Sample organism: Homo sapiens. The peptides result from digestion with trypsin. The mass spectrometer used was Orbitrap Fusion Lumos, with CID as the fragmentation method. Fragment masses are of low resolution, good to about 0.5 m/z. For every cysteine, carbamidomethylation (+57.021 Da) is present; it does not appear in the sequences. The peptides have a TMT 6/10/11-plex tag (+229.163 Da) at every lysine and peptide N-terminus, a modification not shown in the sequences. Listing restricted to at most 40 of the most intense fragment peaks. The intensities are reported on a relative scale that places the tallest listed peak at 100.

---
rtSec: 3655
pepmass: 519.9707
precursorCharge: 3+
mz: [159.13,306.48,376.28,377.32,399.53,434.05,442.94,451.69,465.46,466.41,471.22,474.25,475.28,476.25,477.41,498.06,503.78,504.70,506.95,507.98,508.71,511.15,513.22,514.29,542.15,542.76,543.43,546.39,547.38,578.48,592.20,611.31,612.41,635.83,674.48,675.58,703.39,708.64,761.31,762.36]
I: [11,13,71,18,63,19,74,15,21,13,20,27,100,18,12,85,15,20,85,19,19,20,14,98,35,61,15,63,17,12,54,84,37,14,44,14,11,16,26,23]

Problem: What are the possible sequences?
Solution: MLHWSQAVK (almost certain)

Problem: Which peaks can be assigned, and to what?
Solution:
159.13	imm W
376.28	y1
377.32	y1 iso1
399.53	b4++
442.94	b5++
474.25	b2 or y6++
475.28	y2
476.25	y2 iso1
506.95	b6++
514.29	precursor-H2O+++
542.15	b7++
546.39	y3
547.38	y3 iso1
592.20	b8++
611.31	b3
612.41	b3 iso1
674.48	y4
675.58	y4 iso1
761.31	y5

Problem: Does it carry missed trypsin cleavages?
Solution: None present.

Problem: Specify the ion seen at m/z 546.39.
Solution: For m/z 546.39, the assignment is y3: the last 3 residues (AVK), charge 1+.

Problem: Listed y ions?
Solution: y1, y2, y3, y4 and y5.

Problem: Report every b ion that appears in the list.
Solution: b3, b4, b5, b6, b7 and b8.